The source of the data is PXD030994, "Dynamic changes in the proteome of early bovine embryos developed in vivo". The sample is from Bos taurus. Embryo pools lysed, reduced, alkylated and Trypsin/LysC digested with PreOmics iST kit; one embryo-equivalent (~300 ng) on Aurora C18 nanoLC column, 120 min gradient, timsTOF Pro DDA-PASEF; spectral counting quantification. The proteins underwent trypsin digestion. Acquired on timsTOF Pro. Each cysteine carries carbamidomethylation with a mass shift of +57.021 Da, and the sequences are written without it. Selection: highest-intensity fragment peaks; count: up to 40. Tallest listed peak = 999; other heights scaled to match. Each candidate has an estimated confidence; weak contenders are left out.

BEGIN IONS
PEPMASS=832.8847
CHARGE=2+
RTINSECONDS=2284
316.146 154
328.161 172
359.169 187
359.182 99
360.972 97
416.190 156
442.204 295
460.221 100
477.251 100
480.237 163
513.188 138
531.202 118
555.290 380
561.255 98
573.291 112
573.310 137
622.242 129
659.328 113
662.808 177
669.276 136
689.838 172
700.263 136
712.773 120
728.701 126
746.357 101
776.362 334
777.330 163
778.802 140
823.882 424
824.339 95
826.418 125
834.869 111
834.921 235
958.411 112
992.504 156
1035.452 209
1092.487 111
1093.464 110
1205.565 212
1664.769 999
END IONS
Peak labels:
659.328 → y6+
746.357 → y7+
1035.452 → y10+
1092.487 → y11+
1205.565 → y12+
359.169 → b3+
460.221 → b4+
573.310 → b5+
442.204 → b4-H2O+
555.290 → b5-H2O+
823.882 → precursor-H2O++
1664.769 → precursor+
Proposed peptide: NPFTLGDSSSPGQTEK
Confidence: 90%
Mods: none | Bonds covered: 6 of 15